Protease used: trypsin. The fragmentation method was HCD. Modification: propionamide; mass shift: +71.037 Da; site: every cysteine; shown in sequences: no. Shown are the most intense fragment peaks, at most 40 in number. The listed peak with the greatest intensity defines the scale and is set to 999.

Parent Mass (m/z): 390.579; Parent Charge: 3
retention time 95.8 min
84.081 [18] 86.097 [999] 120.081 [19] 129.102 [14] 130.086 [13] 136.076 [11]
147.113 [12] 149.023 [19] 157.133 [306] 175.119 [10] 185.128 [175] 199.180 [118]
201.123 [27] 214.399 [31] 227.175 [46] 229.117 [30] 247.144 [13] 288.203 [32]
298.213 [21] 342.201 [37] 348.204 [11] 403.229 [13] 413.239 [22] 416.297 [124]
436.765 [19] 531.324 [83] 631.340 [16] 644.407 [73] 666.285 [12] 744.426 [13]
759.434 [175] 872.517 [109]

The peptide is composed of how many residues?
Peptide length = 10 residues.

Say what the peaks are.
* 86.097 = immonium L/I
* 157.133 = a(2)
* 185.128 = b(2)
* 759.434 = y(6)
* 416.297 = y(3)
* 199.180 = LL-CO internal
* 872.517 = y(7)
* 531.324 = y(4)
* 644.407 = y(5)
* 227.175 = LL internal
* 342.201 = LLD internal
* 229.117 = LD internal
* 201.123 = LD-CO internal
* 413.239 = ALLD internal
* 298.213 = b(3)
* 436.765 = y(7)(2+)
* 84.081 = immonium K-NH3
* 129.102 = y(1)-H2O
* 130.086 = y(1)-NH3
* 147.113 = y(1)

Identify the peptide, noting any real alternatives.
IALLDIDLRK (confident, 99%)

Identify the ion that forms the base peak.
At m/z 86.097 the ion is immonium L/I, which denotes the immonium ion of leucine or isoleucine.

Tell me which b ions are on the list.
b2 and b3.

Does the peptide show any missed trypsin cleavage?
The count is 1, after R9.